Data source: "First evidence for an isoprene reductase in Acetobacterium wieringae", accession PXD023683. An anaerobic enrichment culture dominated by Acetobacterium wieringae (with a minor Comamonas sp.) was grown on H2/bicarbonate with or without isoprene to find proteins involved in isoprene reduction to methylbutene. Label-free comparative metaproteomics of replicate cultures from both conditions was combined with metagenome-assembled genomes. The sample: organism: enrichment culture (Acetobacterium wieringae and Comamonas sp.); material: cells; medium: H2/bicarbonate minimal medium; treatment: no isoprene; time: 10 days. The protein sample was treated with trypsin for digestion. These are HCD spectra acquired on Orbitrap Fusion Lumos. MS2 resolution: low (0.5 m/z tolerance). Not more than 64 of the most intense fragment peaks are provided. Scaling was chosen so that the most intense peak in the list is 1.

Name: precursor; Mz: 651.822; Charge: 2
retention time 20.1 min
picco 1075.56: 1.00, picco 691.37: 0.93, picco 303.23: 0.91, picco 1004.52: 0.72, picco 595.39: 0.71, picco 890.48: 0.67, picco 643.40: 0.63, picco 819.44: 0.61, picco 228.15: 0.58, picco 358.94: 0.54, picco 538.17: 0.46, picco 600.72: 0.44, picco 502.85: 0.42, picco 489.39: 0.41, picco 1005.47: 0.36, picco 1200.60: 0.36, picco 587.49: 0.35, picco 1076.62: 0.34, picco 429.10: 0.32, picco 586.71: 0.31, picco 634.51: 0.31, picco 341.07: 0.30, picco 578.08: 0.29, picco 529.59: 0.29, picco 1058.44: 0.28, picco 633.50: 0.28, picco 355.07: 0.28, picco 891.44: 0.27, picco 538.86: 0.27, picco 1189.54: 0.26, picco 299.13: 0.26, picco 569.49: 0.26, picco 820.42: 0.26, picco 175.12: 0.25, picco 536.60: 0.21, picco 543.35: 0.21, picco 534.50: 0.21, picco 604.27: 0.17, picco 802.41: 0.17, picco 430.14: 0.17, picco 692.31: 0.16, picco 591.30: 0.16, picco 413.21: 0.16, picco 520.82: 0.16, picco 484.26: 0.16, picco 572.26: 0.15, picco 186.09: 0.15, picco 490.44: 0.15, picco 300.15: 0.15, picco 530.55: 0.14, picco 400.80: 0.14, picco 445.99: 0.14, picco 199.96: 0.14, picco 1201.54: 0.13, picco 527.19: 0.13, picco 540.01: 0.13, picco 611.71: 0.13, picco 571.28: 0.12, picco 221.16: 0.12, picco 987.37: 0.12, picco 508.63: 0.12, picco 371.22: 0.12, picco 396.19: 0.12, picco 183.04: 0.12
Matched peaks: 175.12 = y1, 228.15 = b2, 299.13 = b3, 303.23 = y2, 396.19 = b4-17, 413.21 = b4, 445.99 = y8^2, 484.26 = b5, 489.39 = y4, 490.44 = y4 13C, 502.85 = y9^2, 538.17 = y10^2, 595.39 = y11^2, 604.27 = y5, 691.37 = y6, 692.31 = y6 13C, 802.41 = y7-17, 819.44 = y7, 820.42 = y7 13C, 890.48 = y8, 891.44 = y8 13C, 1004.52 = y9, 1005.47 = y9 13C, 1075.56 = y10, 1076.62 = y10 13C, 1189.54 = y11
Match: INANAQSDADKR (confidence 99%)
PTMs: none; Elemental formula: C51H87N19O21; Intensity explained: 55%; Bonds covered: 10 of 11; Measured neutral mass: 1301.629 Da; Order not shown by the fragments: A9-D10